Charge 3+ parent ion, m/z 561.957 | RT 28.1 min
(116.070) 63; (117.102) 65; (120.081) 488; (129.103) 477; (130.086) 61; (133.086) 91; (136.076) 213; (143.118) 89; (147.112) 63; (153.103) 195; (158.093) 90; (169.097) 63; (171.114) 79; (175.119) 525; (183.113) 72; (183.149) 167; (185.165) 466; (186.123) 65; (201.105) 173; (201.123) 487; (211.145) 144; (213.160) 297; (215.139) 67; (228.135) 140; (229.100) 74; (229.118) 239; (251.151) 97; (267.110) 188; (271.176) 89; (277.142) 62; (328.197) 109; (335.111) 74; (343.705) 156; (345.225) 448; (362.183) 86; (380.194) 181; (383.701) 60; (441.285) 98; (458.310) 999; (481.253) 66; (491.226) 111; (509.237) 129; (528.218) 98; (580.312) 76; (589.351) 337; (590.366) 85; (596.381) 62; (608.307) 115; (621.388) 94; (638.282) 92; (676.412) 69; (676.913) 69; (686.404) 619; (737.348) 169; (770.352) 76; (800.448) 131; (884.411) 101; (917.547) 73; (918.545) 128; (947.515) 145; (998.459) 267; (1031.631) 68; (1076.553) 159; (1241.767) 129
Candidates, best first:
  VEELHEFNPMLGLR (99%)
Chemical formula: C75H118N20O22S; Intensity explained: 64%; Backbone bonds with an ion: 9 of 13; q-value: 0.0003; Residues the ladder does not order: V1-E2, E3-H5, G12-L13
Peak identities: y_1 (175.119), y_3 (345.225), y_4 (458.310), y_5 (589.351), y_6 (686.404), y_6^2+ (343.705), y_7 (800.448), y_8 (947.515), y_9 (1076.553), b_2 (229.118), b_5 (608.307), b_6 (737.348), b_7 (884.411), b_8 (998.459), y_1-NH3 (158.093), y_2-NH3 (271.176), y_3-NH3 (328.197), y_4-NH3 (441.285), a_2 (201.123), a_5 (580.312), int LG-CO (143.118), int LG (171.114), int PM-CO (201.105), int PM (229.100), int LH (251.151), int HE (267.110), int ELH-H2O (362.183), int ELH (380.194), int EELH (509.237), int HEFN (528.218), immonium F (120.081)

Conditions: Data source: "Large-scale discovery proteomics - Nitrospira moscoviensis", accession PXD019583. Sampled organism(s): Nitrospira moscoviensis. Conditions of this sample: strain: M-1; genome: NZ_CP011801.1; material: cells; medium: NOB mineral salts medium with nitrite; setting: membrane bioreactor, steady state; extract: membrane protein fraction (DDM solubilised). The digest was prepared with trypsin. These spectra were measured on Q Exactive.